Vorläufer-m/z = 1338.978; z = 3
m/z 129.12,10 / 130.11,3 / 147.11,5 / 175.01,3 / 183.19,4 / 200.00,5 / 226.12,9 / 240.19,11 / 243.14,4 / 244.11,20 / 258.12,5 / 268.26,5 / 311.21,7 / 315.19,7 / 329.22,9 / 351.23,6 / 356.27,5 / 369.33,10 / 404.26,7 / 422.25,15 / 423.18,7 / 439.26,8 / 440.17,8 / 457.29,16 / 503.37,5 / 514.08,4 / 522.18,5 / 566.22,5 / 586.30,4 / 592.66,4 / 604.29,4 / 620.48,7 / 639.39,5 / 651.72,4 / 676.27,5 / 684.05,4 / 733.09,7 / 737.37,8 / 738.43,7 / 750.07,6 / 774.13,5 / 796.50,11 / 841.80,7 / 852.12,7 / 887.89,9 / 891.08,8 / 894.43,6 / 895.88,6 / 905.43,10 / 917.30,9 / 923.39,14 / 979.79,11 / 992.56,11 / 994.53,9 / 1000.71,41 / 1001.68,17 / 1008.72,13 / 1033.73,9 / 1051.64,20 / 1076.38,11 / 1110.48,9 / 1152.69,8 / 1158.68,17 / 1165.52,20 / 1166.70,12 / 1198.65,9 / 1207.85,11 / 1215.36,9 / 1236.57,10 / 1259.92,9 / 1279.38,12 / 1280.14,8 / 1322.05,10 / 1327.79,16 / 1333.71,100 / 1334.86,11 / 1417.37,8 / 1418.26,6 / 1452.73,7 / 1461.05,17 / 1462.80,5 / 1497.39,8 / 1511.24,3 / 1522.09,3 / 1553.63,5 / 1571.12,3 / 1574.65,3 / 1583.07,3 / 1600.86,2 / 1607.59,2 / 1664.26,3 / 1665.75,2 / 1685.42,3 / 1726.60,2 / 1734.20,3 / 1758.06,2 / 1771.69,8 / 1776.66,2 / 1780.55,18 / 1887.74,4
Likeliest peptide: EKAQPLEDLASFQELSQTPGHTEELANGAADSFTSAPK
Est. probability: 0.99
Modifications: none; Monoisotopic mass: 4013.9130 Da; Explained intensity: 49%; Bond coverage: 20 of 37; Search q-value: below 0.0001; Source protein: Proliferation marker protein Ki-67 (MKI67, P46013); Position in protein: 2910-2947; Species: Homo sapiens; Observed mass: 4013.912 Da
Peaks accounted for: 1333.71 b24^2+ | 1000.71 y20^2+ | 244.11 y2 | 1165.52 y12 | 1158.68 y23^2+ | 1461.05 y28^2+ | 457.29 b4 | 923.39 y9 | 1008.72 b18^2+ | 1279.38 y25^2+ | 1166.70 y12 isotope | 796.50 b7 | 240.19 b2-18 | 1236.57 y13 | 129.12 y1-18 | 905.43 y9-18 | 369.33 y7^2+ | 1215.36 y24^2+ | 994.53 y10 | 226.12 y2-18 | 329.22 b3 | 440.17 b4-17 | 737.37 y7 | 439.26 b4-18 | 315.19 y3 | 311.21 b3-18 | 503.37 y5 | 258.12 b2 | 639.39 a6 | 147.11 y1 | 1511.24 b28^2+ | 1665.75 y32-18^2+ | 1607.59 y16

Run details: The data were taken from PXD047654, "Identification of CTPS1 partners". The sample was sourced from Homo sapiens. Experimental condition: strain: HEK293T; material: cells; extract: GFP-Trap immunoprecipitate, on-bead tryptic digest. The peptides result from digestion with trypsin. Mass spectrometer: Orbitrap Fusion. Fragmentation method: HCD. Fragments were measured at unit resolution, so match them within 0.5 m/z.